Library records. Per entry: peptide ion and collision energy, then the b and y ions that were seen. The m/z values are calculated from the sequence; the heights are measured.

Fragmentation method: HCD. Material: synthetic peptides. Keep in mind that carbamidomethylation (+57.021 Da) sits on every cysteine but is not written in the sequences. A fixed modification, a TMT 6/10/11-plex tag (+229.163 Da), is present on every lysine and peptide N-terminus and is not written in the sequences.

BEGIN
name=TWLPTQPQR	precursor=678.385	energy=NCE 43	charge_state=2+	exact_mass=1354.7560
Peak	Product m/z	INTENSITY	assignment
1	175.1190	5918	y1+
2	303.1775	306	y2+
3	331.2179	10000	b1+
4	400.2303	3774	y3+
5	517.2972	8979	b2+
6	528.2889	714	y4+
7	629.3365	612	y5+
8	630.3813	7856	b3+
9	726.3893	5410	y6+
10	828.4817	612	b5+
11	839.4734	1327	y7+
12	956.5403	408	b6+
13	1025.5527	1224	y8+
END

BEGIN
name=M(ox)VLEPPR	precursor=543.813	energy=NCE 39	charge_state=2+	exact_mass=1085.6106
Peak	Product m/z	INTENSITY	assignment
1	175.1190	3701	y1+
2	272.1717	400	y2+
3	369.2245	10000	y3+
4	377.2056	600	b1+
5	476.2740	600	b2+
6	498.2671	200	y4+
7	589.3581	400	b3+
8	611.3511	400	y5+
9	710.4196	600	y6+
10	718.4007	900	b4+
END

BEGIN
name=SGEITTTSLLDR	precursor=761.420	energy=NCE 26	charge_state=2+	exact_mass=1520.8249
Peak	Product m/z	INTENSITY	assignment
1	175.1190	10000	y1+
2	290.1459	400	y2+
3	317.2022	1600	b1+
4	374.2237	300	b2+
5	403.2299	200	y3+
6	503.2663	3301	b3+
7	516.3140	200	y4+
8	603.3461	400	y5+
9	616.3503	1801	b4+
10	704.3937	600	y6+
11	717.3980	1300	b5+
12	805.4414	700	y7+
13	818.4457	800	b6+
14	906.4891	2000	y8+
15	919.4934	1000	b7+
16	1006.5255	1400	b8+
17	1019.5732	2200	y9+
18	1119.6095	1300	b9+
19	1148.6157	400	y10+
20	1205.6372	1700	y11+
21	1232.6936	900	b10+
22	1347.7205	7700	b11+
END

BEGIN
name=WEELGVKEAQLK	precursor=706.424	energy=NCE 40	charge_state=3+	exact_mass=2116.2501
Peak	Product m/z	INTENSITY	assignment
1	376.2757	10000	y1+
2	416.2495	3501	b1+
3	489.3598	3899	y2+
4	545.2921	4800	b2+
5	587.8817	1200	y6++
6	617.4184	2300	y3+
7	650.8869	2300	b7++
8	665.9266	1700	y8++
9	674.3347	4800	b3+
10	688.4555	3899	y4+
11	715.4082	2600	b8++
12	722.4686	2600	y9++
13	750.9268	1700	b9++
14	786.9899	800	y10++
15	787.4188	2900	b4+
16	814.9561	3301	b10++
17	817.4981	3301	y5+
18	844.4402	4700	b5+
19	851.5112	1300	y11++
20	871.4981	1300	b11++
21	943.5087	2400	b6+
END

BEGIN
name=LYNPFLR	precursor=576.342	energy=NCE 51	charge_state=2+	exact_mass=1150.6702
Peak	Product m/z	INTENSITY	assignment
1	175.1190	7002	y1+
2	288.2030	800	y2+
3	343.2543	7900	b1+
4	435.2714	200	y3+
5	506.3176	7500	b2+
6	532.3242	1400	y4+
7	620.3605	10000	b3+
8	646.3671	300	y5+
9	717.4133	400	b4+
10	809.4304	300	y6+
END

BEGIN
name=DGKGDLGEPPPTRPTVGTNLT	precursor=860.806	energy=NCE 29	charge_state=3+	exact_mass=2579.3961
Peak	Product m/z	INTENSITY	assignment
1	120.0655	200	y1+
2	233.1496	300	y2+
3	345.1971	1100	b1+
4	380.2419	100	b3++
5	408.7526	100	b4++
6	466.2661	8198	b5++
7	522.8081	1000	b6++
8	551.3188	1700	b7++
9	615.8401	10000	b8++
10	627.3461	1000	y12++
11	664.3665	2900	b9++
12	675.8724	2300	y13++
13	712.8929	200	b10++
14	802.4305	200	y8+
15	889.9937	200	b13++
16	931.5249	400	b5+
17	989.0439	100	b15++
18	1038.5781	100	b16++
19	1044.6090	100	b6+
20	1101.6305	300	b7+
21	1117.6127	200	b18++
22	1118.6104	600	y20++
23	1156.6321	700	y11+
24	1174.6342	800	b19++
25	1230.6731	1801	b8+
26	1253.6848	1200	y12+
27	1350.7375	2300	y13+
28	1536.8016	200	y15+
29	1649.8857	500	y16+
END

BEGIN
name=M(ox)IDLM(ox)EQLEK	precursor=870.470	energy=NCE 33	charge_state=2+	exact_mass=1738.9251
Peak	Product m/z	INTENSITY	assignment
1	376.2757	10000	y1+
2	377.2056	5000	b1+
3	490.2897	1666	b2+
4	505.3183	3889	y2+
5	605.3166	4443	b3+
6	618.4024	2778	y3+
7	718.4007	1666	b4+
8	746.4610	2778	y4+
9	875.5035	2222	y5+
10	1135.6230	1666	y7+
11	1250.6500	555	y8+
END

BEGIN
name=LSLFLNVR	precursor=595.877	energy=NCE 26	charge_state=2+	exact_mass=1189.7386
Peak	Product m/z	INTENSITY	assignment
1	175.1190	9600	y1+
2	274.1874	900	y2+
3	343.2543	9600	b1+
4	388.2303	600	y3+
5	430.2863	2200	b2+
6	501.3144	900	y4+
7	543.3704	3601	b3+
8	648.3828	2200	y5+
9	690.4388	6201	b4+
10	803.5228	4500	b5+
11	848.4988	10000	y7+
12	917.5658	6299	b6+
13	1016.6342	5098	b7+
END

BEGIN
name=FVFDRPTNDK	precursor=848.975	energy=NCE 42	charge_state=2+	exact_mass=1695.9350
Peak	Product m/z	INTENSITY	assignment
1	376.2757	8999	y1+
2	377.2386	10000	b1+
3	476.3070	5498	b2+
4	480.2772	2600	y6++
5	491.3027	900	y2+
6	605.3456	1100	y3+
7	623.3754	2300	b3+
8	661.3406	700	b9++
9	706.3933	600	y4+
10	738.4024	6401	b4+
11	803.4460	3999	y5+
12	894.5035	1200	b5+
13	959.5472	1200	y6+
14	1206.6469	500	b8+
15	1221.6425	300	y8+
16	1320.7109	300	y9+
17	1321.6738	2100	b9+
END

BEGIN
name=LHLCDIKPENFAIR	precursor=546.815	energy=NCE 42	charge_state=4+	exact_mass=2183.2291
Peak	Product m/z	INTENSITY	assignment
1	175.1190	2400	y1+
2	240.6602	2300	b2++
3	288.2030	400	y2+
4	297.2023	500	b3++
5	343.2543	6401	b1+
6	359.2401	600	y3+
7	377.2176	700	b4++
8	423.7271	200	y7++
9	434.7310	3301	b5++
10	446.9371	800	b7+++
11	480.3132	10000	b2+
12	506.3085	500	y4+
13	522.3022	100	b9+++
14	593.3973	1500	b3+
15	602.3560	1500	y8++
16	620.3515	1700	y5+
17	658.8980	1600	y9++
18	669.9020	700	b7++
19	716.4115	1000	y10++
20	749.3940	900	y6+
21	753.4279	100	b4+
22	796.4268	1300	y11++
23	839.9712	100	b10++
24	846.4468	3799	y7+
25	852.9689	200	y12++
26	868.4548	1200	b5+
END

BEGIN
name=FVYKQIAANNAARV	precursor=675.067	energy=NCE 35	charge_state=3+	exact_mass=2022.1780
Peak	Product m/z	INTENSITY	assignment
1	118.0863	625	y1+
2	274.1874	625	y2+
3	377.2386	5625	b1+
4	476.3070	4375	b2+
5	498.8178	5625	b4++
6	530.3045	1250	y5+
7	562.8470	10000	b5++
8	619.3891	8750	b6++
9	639.3704	1875	b3+
10	644.3475	1250	y6+
11	654.9077	6875	b7++
12	690.4262	3125	b8++
13	692.9147	1875	y11++
14	715.3846	3125	y7+
15	747.4477	4375	b9++
16	774.4464	5625	y12++
17	786.4217	7500	y8+
18	804.4691	3125	b10++
19	823.9806	5000	y13++
20	839.9877	3125	b11++
21	875.5062	3125	b12++
22	899.5057	3125	y9+
23	1027.5643	2500	y10+
END

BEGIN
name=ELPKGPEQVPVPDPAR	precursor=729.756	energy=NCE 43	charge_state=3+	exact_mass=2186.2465
Peak	Product m/z	INTENSITY	assignment
1	175.1190	3701	y1+
2	246.1561	200	y2+
3	343.2088	10000	y3+
4	359.2128	2800	b1+
5	463.8074	400	b4++
6	472.2969	1100	b2+
7	492.3181	500	b5++
8	555.2885	200	y5+
9	605.3658	1000	b7++
10	669.3951	1500	b8++
11	718.9293	400	b9++
12	751.4097	500	y7+
13	850.4781	100	y8+
END

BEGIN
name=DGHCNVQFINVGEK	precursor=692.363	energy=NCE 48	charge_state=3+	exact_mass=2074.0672
Peak	Product m/z	INTENSITY	assignment
1	270.1424	4099	b3++
2	345.1971	2300	b1+
3	350.1577	5298	b4++
4	376.2757	2800	y1+
5	402.2186	4700	b2+
6	407.1792	10000	b5++
7	456.7134	2400	b6++
8	505.3183	700	y2+
9	520.7427	500	b7++
10	539.2775	6201	b3+
11	562.3398	2800	y3+
12	661.4082	700	y4+
13	699.3082	700	b4+
14	775.4511	500	y5+
15	813.3511	1200	b5+
16	888.5352	100	y6+
17	912.4195	300	b6+
18	1040.4781	100	b7+
END

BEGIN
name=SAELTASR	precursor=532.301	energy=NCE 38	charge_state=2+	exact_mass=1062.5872
Peak	Product m/z	INTENSITY	assignment
1	175.1190	8999	y1+
2	262.1510	800	y2+
3	317.2022	2200	b1+
4	333.1881	900	y3+
5	388.2393	2200	b2+
6	434.2358	1100	y4+
7	517.2819	10000	b3+
8	547.3198	4399	y5+
9	630.3660	5698	b4+
10	676.3624	900	y6+
11	731.4137	5898	b5+
12	747.3995	2400	y7+
13	802.4508	3401	b6+
14	889.4828	3201	b7+
END